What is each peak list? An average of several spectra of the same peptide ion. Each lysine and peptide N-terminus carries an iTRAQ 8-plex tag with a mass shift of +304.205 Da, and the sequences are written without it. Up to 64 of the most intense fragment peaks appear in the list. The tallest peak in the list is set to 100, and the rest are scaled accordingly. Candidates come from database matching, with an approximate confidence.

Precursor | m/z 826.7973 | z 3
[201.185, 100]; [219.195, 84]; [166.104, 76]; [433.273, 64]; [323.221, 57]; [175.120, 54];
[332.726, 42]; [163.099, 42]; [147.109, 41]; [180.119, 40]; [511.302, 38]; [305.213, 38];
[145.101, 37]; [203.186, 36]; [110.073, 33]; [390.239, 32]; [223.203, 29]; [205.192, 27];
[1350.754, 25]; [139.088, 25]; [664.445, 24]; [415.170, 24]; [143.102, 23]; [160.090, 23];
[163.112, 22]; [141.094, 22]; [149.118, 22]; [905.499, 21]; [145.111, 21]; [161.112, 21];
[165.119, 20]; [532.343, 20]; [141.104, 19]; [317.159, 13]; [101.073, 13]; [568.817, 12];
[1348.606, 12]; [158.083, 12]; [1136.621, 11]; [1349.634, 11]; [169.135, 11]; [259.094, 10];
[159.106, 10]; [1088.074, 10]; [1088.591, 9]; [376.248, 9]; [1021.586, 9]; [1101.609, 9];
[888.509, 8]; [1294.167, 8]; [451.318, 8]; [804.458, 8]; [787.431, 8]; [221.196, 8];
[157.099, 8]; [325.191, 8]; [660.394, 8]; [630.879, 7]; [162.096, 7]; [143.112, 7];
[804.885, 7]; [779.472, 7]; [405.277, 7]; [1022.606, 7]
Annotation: 101.073 = Imm-Q, 175.120 = y1+, 305.213 = cleaved tag, 325.191 = internal PVQ, 332.726 = y3++, 390.239 = y4++, 405.277 = a1+, 433.273 = b1+, 511.302 = y6++, 532.343 = b2+, 568.817 = y7++, 660.394 = b3+, 664.445 = y3+, 779.472 = y4+, 804.458 = b5+, 905.499 = b6+, 1021.586 = y6+, 1022.606 = y6+ M+1, 1101.609 = b8+, 1136.621 = y7+
Likeliest peptide: QVQGSTPVQLN(+0.98)LEN(+0.98)GKR - high
Modified residues: deamidation on N11 and deamidation on N14
Protein: Multidrug resistance protein MdtE (mdtE, P37636)
Position in protein: 233-249

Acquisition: Species: Escherichia coli. Ion dissociation was performed by HCD.